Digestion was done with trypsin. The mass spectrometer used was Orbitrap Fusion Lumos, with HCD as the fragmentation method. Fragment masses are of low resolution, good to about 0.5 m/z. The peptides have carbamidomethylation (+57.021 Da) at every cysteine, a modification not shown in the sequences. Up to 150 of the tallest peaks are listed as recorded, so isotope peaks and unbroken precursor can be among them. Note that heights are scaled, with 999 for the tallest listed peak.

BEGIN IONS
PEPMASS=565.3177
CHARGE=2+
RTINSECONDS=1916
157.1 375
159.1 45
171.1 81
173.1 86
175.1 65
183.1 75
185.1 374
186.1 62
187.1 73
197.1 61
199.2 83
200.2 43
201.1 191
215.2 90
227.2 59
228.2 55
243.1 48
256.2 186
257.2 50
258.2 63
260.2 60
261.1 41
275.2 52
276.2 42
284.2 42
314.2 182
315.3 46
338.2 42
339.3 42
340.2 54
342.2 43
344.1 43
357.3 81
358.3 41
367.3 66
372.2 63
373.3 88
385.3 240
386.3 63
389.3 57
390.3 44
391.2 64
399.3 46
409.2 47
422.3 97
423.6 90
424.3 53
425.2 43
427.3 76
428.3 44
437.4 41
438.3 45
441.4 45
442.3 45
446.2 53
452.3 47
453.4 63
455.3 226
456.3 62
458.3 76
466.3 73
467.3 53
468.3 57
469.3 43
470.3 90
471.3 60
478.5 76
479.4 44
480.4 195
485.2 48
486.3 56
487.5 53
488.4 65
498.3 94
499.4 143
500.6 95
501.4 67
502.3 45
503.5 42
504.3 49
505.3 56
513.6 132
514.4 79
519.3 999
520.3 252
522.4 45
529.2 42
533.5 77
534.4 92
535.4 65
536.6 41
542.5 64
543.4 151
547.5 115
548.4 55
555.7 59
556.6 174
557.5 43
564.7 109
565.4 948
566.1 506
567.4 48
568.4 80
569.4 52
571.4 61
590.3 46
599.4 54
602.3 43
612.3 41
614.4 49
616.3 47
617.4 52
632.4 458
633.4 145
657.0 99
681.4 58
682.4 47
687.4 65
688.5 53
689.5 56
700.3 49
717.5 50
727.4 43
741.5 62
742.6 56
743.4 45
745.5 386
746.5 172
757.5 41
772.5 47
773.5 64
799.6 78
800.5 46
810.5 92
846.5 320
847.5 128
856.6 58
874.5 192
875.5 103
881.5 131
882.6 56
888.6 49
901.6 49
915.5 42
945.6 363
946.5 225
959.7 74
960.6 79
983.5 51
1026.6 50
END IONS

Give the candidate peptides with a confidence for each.
ALAEILPM[Oxidation]QK
Assignment confidence: high

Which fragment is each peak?
157.1 = a2 | 185.1 = b2 | 256.2 = b3 | 258.2 = y2-NH3 | 275.2 = y2 | 357.3 = a4 | 367.3 = b4-H2O | 373.3 = y6++ | 385.3 = b4 | 386.3 = b4 M+1 | 422.3 = y3 | 470.3 = a5 | 498.3 = b5 | 519.3 = y4 | 520.3 = y4 M+1 | 556.6 = precursor-H2O++ | 632.4 = y5 | 633.4 = y5 M+1 | 745.5 = y6 | 746.5 = y6 M+1 | 874.5 = y7 | 875.5 = y7 M+1 | 945.6 = y8 | 946.5 = y8 M+1 | 983.5 = b9